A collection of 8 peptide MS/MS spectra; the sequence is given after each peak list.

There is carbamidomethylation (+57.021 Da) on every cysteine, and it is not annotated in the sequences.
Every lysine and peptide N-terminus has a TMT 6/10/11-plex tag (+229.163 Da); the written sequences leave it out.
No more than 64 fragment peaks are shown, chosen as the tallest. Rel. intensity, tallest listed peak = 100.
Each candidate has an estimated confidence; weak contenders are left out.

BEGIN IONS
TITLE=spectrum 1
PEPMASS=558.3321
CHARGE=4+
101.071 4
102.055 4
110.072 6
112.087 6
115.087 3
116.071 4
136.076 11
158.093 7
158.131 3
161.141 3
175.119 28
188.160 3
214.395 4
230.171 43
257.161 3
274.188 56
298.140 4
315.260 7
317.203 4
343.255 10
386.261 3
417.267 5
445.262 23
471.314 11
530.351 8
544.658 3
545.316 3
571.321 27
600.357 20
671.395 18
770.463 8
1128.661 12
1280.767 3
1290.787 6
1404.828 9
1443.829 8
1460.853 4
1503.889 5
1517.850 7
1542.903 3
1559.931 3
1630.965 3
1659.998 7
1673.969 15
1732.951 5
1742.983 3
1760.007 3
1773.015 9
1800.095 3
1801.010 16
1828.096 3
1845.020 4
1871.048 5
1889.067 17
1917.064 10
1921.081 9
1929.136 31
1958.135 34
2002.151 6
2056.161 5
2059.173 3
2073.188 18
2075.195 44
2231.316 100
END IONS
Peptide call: IQEAVYKNVRPAEVR
Assignment confidence: secure
Explained peaks: 175.119 is y1+, 274.188 is y2+, 571.321 is y5+, 1460.853 is y10+, 1559.931 is y11+, 1630.965 is y12+, 1760.007 is y13+, 343.255 is b1+, 471.314 is b2+, 600.357 is b3+, 671.395 is b4+, 770.463 is b5+, 1290.787 is b7+, 1404.828 is b8+, 1503.889 is b9+, 1659.998 is b10+, 1828.096 is b12+, 158.093 is y1-NH3+, 257.161 is y2-NH3+, 1280.767 is y9-NH3+, 1443.829 is y10-NH3+, 1542.903 is y11-NH3+, 1742.983 is y13-NH3+, 1871.048 is y14-NH3+, 315.260 is a1+, 1800.095 is a12+, 298.140 is PAE internal, 101.071 is immonium Q, 102.055 is immonium E, 112.087 is immonium R-NH3, 136.076 is immonium Y, 230.171 is whole tag

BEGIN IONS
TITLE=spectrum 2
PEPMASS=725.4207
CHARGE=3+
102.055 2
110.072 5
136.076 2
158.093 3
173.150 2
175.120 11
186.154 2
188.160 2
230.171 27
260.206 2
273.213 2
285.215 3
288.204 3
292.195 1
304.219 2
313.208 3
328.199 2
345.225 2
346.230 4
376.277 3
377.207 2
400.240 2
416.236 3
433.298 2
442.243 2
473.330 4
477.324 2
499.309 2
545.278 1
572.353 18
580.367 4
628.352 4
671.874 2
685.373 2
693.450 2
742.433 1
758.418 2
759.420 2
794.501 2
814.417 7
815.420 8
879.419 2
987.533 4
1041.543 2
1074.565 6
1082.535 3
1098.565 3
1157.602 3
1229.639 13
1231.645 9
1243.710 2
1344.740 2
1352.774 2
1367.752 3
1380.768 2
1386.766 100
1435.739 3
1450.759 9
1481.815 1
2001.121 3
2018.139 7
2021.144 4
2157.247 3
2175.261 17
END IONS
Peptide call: ADELNNKHTIFGK
Assignment confidence: probable
Explained peaks: 376.277 is y1+, 433.298 is y2+, 580.367 is y3+, 693.450 is y4+, 794.501 is y5+, 416.236 is b2+, 545.278 is b3+, 1243.710 is b7+, 1380.768 is b8+, 1481.815 is b9+, 273.213 is a1+, 1352.774 is a8+, 102.055 is immonium E, 110.072 is immonium H, 230.171 is whole tag

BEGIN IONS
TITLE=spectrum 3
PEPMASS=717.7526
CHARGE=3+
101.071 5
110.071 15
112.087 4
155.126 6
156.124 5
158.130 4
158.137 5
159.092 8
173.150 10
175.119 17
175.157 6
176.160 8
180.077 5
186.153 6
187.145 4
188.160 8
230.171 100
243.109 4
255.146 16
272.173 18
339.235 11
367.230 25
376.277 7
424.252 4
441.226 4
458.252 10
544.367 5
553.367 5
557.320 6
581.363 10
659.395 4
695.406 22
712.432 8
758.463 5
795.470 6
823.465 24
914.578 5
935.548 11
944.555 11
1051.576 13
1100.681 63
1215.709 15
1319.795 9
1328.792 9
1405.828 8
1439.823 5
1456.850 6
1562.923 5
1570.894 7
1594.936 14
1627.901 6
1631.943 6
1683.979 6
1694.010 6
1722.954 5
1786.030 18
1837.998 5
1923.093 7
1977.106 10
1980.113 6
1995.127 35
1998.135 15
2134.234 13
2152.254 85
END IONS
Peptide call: HTLNQIDSVKVWPR
Assignment confidence: secure
Explained peaks: 175.119 is y1+, 272.173 is y2+, 458.252 is y3+, 557.320 is y4+, 914.578 is y5+, 1100.681 is y7+, 1215.709 is y8+, 1328.792 is y9+, 1456.850 is y10+, 1570.894 is y11+, 1683.979 is y12+, 367.230 is b1+, 581.363 is b3+, 695.406 is b4+, 823.465 is b5+, 1051.576 is b7+, 1594.936 is b10+, 1694.010 is b11+, 255.146 is y2-NH3+, 441.226 is y3-NH3+, 1439.823 is y10-NH3+, 339.235 is a1+, 553.367 is a3+, 795.470 is a5+, 243.109 is NQ internal, 544.367 is SVK internal, 659.395 is DSVK internal, 101.071 is immonium Q, 110.071 is immonium H, 112.087 is immonium R-NH3, 159.092 is immonium W, 230.171 is whole tag

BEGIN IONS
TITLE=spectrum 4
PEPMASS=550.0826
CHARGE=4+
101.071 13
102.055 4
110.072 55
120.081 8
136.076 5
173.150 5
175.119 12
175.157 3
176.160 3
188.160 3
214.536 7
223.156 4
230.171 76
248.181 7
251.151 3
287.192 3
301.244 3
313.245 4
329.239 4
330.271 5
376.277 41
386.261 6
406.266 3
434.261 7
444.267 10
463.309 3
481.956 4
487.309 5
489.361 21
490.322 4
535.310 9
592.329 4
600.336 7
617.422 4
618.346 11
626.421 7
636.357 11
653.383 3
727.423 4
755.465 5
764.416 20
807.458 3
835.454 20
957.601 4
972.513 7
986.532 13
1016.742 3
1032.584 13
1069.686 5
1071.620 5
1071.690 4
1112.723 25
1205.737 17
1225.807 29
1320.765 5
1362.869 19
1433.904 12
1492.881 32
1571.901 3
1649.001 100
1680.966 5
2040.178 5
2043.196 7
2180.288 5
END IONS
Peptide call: GFTTQAHLKEHLK
Assignment confidence: secure
Explained peaks: 376.277 is y1+, 489.361 is y2+, 626.421 is y3+, 755.465 is y4+, 1112.723 is y5+, 1225.807 is y6+, 1362.869 is y7+, 1433.904 is y8+, 287.192 is b1+, 434.261 is b2+, 535.310 is b3+, 636.357 is b4+, 764.416 is b5+, 835.454 is b6+, 972.513 is b7+, 1571.901 is b10+, 618.346 is b4-H2O+, 406.266 is a2+, 807.458 is a6+, 223.156 is HL-CO internal, 251.151 is HL internal, 487.309 is KE internal, 101.071 is immonium Q, 102.055 is immonium E, 110.072 is immonium H, 120.081 is immonium F, 230.171 is whole tag

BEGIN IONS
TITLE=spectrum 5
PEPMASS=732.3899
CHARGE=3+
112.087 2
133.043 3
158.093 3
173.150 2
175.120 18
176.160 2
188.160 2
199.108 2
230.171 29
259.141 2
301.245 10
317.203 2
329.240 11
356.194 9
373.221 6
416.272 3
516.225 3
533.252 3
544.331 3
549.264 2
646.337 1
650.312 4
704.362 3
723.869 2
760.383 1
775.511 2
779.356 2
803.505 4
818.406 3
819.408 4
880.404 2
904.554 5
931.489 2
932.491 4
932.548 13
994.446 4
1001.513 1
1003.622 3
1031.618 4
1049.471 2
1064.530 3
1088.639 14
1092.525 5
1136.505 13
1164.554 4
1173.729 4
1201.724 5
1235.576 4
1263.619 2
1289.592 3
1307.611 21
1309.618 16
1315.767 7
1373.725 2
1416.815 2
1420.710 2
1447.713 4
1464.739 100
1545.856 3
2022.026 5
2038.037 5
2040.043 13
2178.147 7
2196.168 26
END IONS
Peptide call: SKEEVGINTETSSAER
Assignment confidence: secure
Explained peaks: 175.120 is y1+, 549.264 is y5+, 650.312 is y6+, 779.356 is y7+, 880.404 is y8+, 994.446 is y9+, 1164.554 is y11+, 1263.619 is y12+, 317.203 is b1+, 803.505 is b3+, 932.548 is b4+, 1031.618 is b5+, 1088.639 is b6+, 1201.724 is b7+, 1315.767 is b8+, 1416.815 is b9+, 1545.856 is b10+, 158.093 is y1-NH3+, 775.511 is a3+, 904.554 is a4+, 1003.622 is a5+, 1173.729 is a7+, 112.087 is immonium R-NH3, 230.171 is whole tag

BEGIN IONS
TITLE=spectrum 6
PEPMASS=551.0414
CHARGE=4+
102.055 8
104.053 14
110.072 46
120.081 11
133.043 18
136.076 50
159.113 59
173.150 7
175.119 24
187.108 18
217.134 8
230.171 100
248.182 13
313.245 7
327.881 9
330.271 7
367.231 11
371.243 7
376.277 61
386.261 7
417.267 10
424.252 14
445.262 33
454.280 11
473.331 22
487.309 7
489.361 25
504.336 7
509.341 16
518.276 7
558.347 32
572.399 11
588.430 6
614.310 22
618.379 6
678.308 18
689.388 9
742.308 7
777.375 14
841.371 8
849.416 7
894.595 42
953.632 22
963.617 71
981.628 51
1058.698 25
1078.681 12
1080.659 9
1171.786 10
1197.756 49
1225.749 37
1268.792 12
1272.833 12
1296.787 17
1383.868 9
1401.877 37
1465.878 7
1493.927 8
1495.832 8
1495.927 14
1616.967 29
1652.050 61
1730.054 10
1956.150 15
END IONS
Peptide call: HGLKSPFAYCM(+15.99)M(+15.99)IR
Assignment confidence: secure
Explained peaks: 175.119 is y1+, 742.308 is y5+, 367.231 is b1+, 424.252 is b2+, 894.595 is b4+, 981.628 is b5+, 327.881 is b5+++, 1078.681 is b6+, 1225.749 is b7+, 1296.787 is b8+, 371.243 is y3-CH4SO+, 518.276 is y4-CH4SO+, 678.308 is y5-CH4SO+, 841.371 is y6-CH4SO+, 963.617 is b5-H2O+, 509.341 is a3+, 953.632 is a5+, 1197.756 is a7+, 1268.792 is a8+, 104.053 is immonium M, 110.072 is immonium H, 120.081 is immonium F, 133.043 is immonium C(cam), 136.076 is immonium Y, 230.171 is whole tag

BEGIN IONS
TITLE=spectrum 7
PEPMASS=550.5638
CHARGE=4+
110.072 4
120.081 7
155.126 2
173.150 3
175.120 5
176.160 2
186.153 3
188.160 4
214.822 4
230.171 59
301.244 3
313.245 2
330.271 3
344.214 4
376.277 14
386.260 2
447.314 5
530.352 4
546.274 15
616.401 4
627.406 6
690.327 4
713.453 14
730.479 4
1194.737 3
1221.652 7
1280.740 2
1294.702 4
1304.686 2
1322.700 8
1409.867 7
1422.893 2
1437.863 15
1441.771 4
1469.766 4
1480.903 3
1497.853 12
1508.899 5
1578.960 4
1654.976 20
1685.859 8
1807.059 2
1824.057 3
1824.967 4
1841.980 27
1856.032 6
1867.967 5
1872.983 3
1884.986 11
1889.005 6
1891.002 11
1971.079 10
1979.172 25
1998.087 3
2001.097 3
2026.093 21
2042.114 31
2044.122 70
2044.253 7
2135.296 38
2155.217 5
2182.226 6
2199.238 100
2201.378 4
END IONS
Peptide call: NSDSGSSKTFPTRK
Assignment confidence: probable
Explained peaks: 376.277 is y1+, 730.479 is y4+, 1422.893 is y8+, 1856.032 is y13+, 344.214 is b1+, 546.274 is b3+, 690.327 is b5+, 1221.652 is b8+, 1322.700 is b9+, 1469.766 is b10+, 616.401 is y3-NH3+, 713.453 is y4-NH3+, 1304.686 is b9-H2O+, 1294.702 is a9+, 1441.771 is a10+, 2199.238 is parent+, 120.081 is immonium F, 230.171 is whole tag

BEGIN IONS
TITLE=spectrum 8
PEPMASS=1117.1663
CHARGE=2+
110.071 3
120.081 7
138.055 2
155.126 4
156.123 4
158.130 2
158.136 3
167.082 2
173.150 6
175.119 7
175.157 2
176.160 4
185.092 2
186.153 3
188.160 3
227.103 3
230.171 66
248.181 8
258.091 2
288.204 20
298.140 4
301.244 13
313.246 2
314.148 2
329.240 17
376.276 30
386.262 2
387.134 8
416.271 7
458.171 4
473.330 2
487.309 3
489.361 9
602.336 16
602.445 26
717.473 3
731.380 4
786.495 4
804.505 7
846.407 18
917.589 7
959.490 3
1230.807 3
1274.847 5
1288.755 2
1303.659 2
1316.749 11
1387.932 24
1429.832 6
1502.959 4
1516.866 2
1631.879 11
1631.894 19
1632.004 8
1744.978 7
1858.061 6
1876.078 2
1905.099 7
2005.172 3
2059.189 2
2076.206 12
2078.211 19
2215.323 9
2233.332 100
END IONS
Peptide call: VSADEDLKLSDLLK
Assignment confidence: secure
Explained peaks: 376.276 is y1+, 489.361 is y2+, 602.445 is y3+, 717.473 is y4+, 804.505 is y5+, 917.589 is y6+, 1274.847 is y7+, 1387.932 is y8+, 1502.959 is y9+, 1632.004 is y10+, 1905.099 is y13+, 329.240 is b1+, 416.271 is b2+, 487.309 is b3+, 602.336 is b4+, 731.380 is b5+, 846.407 is b6+, 959.490 is b7+, 1316.749 is b8+, 1429.832 is b9+, 1516.866 is b10+, 1631.894 is b11+, 1744.978 is b12+, 1858.061 is b13+, 786.495 is y5-H2O+, 301.244 is a1+, 1288.755 is a8+, 2233.332 is parent+, 230.171 is whole tag

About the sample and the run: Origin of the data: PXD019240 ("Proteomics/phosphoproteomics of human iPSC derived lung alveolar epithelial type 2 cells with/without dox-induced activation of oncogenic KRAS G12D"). Organism of origin: Homo sapiens. The sample was digested using trypsin. MS/MS acquired on Q Exactive HF-X. Charge deconvolution was applied to those fragments whose charge was readable.